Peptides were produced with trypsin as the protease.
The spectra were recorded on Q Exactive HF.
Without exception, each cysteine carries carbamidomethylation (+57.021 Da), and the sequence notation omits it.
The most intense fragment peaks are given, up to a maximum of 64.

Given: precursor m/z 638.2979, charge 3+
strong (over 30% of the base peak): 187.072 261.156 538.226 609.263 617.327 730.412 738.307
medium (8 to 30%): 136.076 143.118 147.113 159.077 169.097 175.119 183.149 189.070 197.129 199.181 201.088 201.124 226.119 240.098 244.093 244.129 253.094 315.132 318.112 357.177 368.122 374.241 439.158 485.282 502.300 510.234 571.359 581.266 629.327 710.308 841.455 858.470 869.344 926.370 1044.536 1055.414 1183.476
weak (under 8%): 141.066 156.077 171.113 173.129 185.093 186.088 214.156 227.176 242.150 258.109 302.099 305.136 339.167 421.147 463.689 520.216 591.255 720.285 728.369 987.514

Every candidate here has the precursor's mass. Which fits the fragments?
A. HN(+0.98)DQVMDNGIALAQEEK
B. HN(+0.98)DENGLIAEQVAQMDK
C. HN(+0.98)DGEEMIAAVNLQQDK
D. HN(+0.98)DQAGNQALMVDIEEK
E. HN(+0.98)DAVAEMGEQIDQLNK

Answer: E
Count the b and y ions that match: 3 for A, 3 for B, 3 for C, 4 for D and 21 for E.

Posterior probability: 98%
Peak assignments: 143.118 -> int(AV-CO), 147.113 -> y1, 159.077 -> int(DA-CO), 171.113 -> int(AV), 187.072 -> int(DA), 189.070 -> int(MG), 201.088 -> int(AE), 214.156 -> int(QI-CO), 240.098 -> int(EQ-H2O), 242.150 -> int(QI), 244.093 -> int(DQ), 244.129 -> y2-NH3, 253.094 -> b2, 258.109 -> int(EQ), 261.156 -> y2, 302.099 -> int(N(+0.98)DA), 305.136 -> b6(2+), 315.132 -> int(GEQ), 318.112 -> int(EMG), 357.177 -> int(QID), 368.122 -> b3, 374.241 -> y3, 421.147 -> b4-H2O, 439.158 -> b4, 463.689 -> b9(2+), 502.300 -> y4, 510.234 -> a5, 520.216 -> b5-H2O, 538.226 -> b5, 581.266 -> a6, 591.255 -> b6-H2O, 609.263 -> b6, 617.327 -> y5, 710.308 -> a7, 730.412 -> y6, 738.307 -> b7, 858.470 -> y7, 869.344 -> b8, 926.370 -> b9, 987.514 -> y8, 1044.536 -> y9, 1055.414 -> b10, 1183.476 -> b11